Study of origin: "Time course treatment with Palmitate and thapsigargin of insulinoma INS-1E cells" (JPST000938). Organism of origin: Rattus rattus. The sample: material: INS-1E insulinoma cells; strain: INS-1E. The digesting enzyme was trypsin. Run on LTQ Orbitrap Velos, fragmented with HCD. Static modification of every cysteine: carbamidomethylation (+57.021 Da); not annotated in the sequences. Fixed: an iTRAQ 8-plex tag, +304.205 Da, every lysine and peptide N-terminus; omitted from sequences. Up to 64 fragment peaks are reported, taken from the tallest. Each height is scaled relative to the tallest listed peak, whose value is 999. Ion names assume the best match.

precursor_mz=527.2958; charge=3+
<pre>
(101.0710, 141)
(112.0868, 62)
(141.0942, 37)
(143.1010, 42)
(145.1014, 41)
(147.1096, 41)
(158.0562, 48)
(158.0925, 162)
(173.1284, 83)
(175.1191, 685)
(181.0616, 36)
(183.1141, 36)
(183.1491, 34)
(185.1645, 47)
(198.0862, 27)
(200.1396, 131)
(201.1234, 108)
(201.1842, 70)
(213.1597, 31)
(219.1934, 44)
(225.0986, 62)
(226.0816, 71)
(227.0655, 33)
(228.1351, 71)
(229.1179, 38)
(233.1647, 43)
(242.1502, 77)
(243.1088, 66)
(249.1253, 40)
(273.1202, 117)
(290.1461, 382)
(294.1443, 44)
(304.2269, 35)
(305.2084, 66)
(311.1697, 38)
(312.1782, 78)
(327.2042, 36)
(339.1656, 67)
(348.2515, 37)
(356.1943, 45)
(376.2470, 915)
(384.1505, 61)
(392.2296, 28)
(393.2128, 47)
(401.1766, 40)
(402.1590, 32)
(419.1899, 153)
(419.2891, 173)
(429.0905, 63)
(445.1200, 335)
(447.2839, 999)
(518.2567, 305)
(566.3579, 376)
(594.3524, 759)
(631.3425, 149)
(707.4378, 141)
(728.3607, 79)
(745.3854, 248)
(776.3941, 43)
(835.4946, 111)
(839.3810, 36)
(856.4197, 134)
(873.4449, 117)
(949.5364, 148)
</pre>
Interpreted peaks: 175.1191 -> y1; 290.1461 -> y2; 419.1899 -> y3; 518.2567 -> y4; 631.3425 -> y5; 745.3854 -> y6; 873.4449 -> y7; 376.2470 -> b1; 447.2839 -> b2; 594.3524 -> b3; 707.4378 -> b4; 835.4946 -> b5; 949.5364 -> b6; 158.0925 -> y1-NH3; 273.1202 -> y2-NH3; 401.1766 -> y3-H2O; 402.1590 -> y3-NH3; 728.3607 -> y6-NH3; 856.4197 -> y7-NH3; 348.2515 -> a1; 419.2891 -> a2; 566.3579 -> a3; 185.1645 -> LV-CO internal; 200.1396 -> NL-CO internal; 201.1234 -> VE-CO internal; 213.1597 -> LV internal; 228.1351 -> NL internal; 229.1179 -> VE internal; 242.1502 -> LQ internal; 243.1088 -> QN internal; 327.2042 -> NLV internal; 356.1943 -> LQN internal; 101.0710 -> imm. Q; 112.0868 -> imm. R-NH3; 305.2084 -> intact tag
Interpretation: AAFLQNLVEDR [99%]
Molecular formula: C63[13C]7H114N19[15N]O21 | Precursor mass error: -1.1 ppm | Bonds covered: 10 of 10 | Observed mass: 1578.866 Da | Residues the ladder does not order: none